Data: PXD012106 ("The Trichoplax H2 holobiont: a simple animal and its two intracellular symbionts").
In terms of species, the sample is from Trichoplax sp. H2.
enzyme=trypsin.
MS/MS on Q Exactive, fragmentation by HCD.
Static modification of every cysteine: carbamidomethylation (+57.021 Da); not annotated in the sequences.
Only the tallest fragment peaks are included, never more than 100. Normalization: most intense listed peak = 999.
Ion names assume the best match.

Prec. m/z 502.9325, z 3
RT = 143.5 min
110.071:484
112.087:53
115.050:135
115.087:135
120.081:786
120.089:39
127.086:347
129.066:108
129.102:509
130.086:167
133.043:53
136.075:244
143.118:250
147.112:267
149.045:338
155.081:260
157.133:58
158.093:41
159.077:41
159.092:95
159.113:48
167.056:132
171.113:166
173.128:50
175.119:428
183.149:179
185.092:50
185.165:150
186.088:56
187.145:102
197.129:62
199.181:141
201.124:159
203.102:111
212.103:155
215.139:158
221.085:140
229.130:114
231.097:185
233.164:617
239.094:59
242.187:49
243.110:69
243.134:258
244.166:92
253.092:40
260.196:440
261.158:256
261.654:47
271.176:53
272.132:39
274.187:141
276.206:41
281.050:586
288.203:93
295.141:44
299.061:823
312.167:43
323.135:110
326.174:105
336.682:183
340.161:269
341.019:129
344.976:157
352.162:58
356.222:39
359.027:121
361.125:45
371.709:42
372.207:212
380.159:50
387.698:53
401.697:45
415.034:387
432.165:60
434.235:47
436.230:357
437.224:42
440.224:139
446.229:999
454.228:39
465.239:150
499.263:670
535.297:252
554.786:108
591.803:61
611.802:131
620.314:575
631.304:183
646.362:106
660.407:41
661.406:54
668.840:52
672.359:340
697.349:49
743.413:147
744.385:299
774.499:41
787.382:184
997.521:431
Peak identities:
- imm. H, 110.071
- imm. R-NH3, 112.087
- imm. F, 120.081
- a2, 143.118
- y1-NH3, 158.093
- b2, 171.113
- y1, 175.119
- int(GPG), 212.103
- int(GGQ), 243.110
- y2-NH3, 272.132
- y5++, 336.682
- int(PGGQ), 340.161
- int(DHV), 352.162
- y3, 436.230
- y12+++, 446.229
- int(QPID), 454.228
- y13+++, 465.239
- y8++, 499.263
- y4, 535.297
- y10++, 591.803
- y11-NH3++, 611.802
- y11++, 620.314
- y12++, 668.840
- y5, 672.359
- y13++, 697.349
- y6, 787.382
- y8, 997.521
Top candidate: LGPGGQPIDHVFNR [high]
Error: +1.2 ppm
Bond coverage: 10 of 13
Protein match: Flavin-containing monooxygenase (TRIADDRAFT_29160, B3S5B6)
Observed mass: 1505.776 Da
Stretches of unproven order: G5-Q6, P7-I8, F12-N13